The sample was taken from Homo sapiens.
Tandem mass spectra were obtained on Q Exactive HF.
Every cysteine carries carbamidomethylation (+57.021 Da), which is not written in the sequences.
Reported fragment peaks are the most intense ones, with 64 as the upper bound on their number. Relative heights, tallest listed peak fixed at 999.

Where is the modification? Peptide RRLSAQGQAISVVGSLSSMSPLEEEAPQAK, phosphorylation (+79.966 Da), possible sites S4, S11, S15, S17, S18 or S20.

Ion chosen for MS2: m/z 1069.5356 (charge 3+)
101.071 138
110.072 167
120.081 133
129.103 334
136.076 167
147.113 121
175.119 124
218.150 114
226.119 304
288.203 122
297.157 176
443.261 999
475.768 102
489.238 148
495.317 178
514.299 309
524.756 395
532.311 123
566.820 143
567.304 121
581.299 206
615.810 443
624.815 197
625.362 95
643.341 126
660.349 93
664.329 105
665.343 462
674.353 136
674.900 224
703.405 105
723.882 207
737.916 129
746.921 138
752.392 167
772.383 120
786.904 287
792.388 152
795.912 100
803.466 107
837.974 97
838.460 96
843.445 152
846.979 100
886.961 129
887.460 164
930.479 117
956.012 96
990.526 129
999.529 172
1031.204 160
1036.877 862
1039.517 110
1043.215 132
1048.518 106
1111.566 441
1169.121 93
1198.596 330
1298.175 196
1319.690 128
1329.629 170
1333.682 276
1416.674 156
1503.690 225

Judged by b9++ at 524.756, b10++ at 581.299 and b6 at 792.388, the fit is to S4 and not to S11. With the modification on S4 there is a fit to b9++ at 524.756, b10++ at 581.299 and b13++ at 723.882; with it on S15 there is not. b9++ at 524.756, b13++ at 723.882 and y14 at 1503.690 can be matched with the modification on S4, but not with it on S17. Position of the modification: S4. Written out: RRLS[+79.9663]AQGQAISVVGSLSSMSPLEEEAPQAK.

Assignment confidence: 0.99
Identified fragments: y4 (443.261) | precursor-H3PO4+++ (1036.877) | b11-H2O++ (615.810) | y10 (1111.566) | b9++ (524.756) | y1-H2O (129.103) | y11 (1198.596) | y5 (514.299) | PQ internal (226.119) | b15-H2O++ (786.904) | b26-H3PO4++ (1333.682) | y14 (1503.690) | b13-H3PO4++ (674.900) | b13++ (723.882) | b10++ (581.299) | b11++ (624.815) | b25-H3PO4++ (1298.175) | b4-H3PO4 (495.317) | APQ internal (297.157) | b20-H3PO4++ (999.529) | y12 (1329.629) | b14++ (752.392) | b17-NH3++ (887.460) | y13 (1416.674) | b16-H2O++ (843.445) | b6 (792.388) | b8++ (489.238) | b15-H3PO4++ (746.921) | imm(Q) (101.071) | b12++ (674.353) | b17-H2O++ (886.961) | y6 (643.341) | b10-H3PO4++ (532.311) | y1 (147.113) | y7 (772.383) | y2 (218.150) | b20-H2O++ (1039.517) | b16-H3PO4++ (803.466) | b14-H3PO4++ (703.405) | b5 (664.329) | b9-H3PO4++ (475.768) | b15++ (795.912) | b17-H3PO4++ (846.979) | b19-H3PO4++ (956.012) | b12-H3PO4++ (625.362) | b23-H3PO4++ (1169.121)